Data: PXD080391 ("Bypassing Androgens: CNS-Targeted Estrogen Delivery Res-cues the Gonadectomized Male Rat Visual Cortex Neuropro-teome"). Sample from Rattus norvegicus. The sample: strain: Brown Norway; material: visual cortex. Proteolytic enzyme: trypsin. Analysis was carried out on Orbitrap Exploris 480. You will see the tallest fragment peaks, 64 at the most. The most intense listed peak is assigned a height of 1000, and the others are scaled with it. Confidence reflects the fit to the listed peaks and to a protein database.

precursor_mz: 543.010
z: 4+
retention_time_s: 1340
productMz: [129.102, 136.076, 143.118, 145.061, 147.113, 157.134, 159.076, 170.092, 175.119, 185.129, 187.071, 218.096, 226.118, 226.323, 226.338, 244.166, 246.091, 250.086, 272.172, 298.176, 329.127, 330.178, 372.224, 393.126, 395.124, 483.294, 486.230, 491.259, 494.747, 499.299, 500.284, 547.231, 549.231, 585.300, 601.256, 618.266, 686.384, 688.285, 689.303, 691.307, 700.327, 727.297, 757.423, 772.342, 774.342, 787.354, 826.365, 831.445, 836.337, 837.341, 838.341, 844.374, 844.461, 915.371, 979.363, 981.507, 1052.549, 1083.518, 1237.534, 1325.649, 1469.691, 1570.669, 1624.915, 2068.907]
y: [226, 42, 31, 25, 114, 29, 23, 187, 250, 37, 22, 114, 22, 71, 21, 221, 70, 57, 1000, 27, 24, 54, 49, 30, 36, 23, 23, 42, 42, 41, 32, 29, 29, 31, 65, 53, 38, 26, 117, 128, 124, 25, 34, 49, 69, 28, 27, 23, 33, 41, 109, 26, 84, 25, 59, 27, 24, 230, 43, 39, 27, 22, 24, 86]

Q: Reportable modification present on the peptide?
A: The answer is no.

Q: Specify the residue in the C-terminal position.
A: It is lysine (K).

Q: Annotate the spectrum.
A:
- 147.11: y1+
- 244.17: y2+
- 372.22: y4+
- 500.28: y5+
- 686.38: y7+
- 757.42: y8+
- 844.46: y9+
- 981.51: y10+
- 491.26: y10++
- 1052.55: y11+
- 1325.65: y14+
- 1469.69: y16+
- 585.30: b5+
- 700.33: b6+
- 787.35: b7+
- 844.37: b8+
- 1570.67: b16+
- 129.10: y1-H2O+
- 298.18: y3-NH3+
- 826.37: b8-H2O+
- 143.12: a2+
- 226.12: int(GAP)
- 486.23: int(AREE)

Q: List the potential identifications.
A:
* VAREEDSGSGEAHSASVQGAPK [confident]